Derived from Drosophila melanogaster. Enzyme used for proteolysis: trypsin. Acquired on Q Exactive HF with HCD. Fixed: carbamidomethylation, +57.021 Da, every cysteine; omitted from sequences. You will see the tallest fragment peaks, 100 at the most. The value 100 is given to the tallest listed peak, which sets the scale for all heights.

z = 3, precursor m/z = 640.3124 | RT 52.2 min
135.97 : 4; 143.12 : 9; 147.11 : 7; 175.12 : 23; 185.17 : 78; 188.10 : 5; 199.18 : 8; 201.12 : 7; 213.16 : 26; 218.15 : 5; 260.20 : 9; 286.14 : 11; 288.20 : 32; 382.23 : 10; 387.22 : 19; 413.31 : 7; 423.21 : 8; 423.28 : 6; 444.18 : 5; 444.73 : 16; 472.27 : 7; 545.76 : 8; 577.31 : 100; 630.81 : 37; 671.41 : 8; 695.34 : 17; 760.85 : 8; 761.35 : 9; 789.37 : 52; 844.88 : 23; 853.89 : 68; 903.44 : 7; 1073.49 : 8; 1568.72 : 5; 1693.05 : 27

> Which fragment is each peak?
185.17: a2, 853.89: y15++, 789.37: y14++, 630.81: y11++, 288.20: y2, 213.16: b2, 844.88: y15-H2O++, 175.12: y1, 387.22: y6++, 695.34: y12++, 444.73: y7++, 286.14: internal-VEG, 761.35: y13++ isotope, 545.76: y9++, 760.85: y13++, 1073.49: y9-NH3, 201.12: internal-IS

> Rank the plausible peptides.
LVEGMEGISDDERAELR
Chance of being right: 0.99
Competing matches: none close

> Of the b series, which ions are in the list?
b2.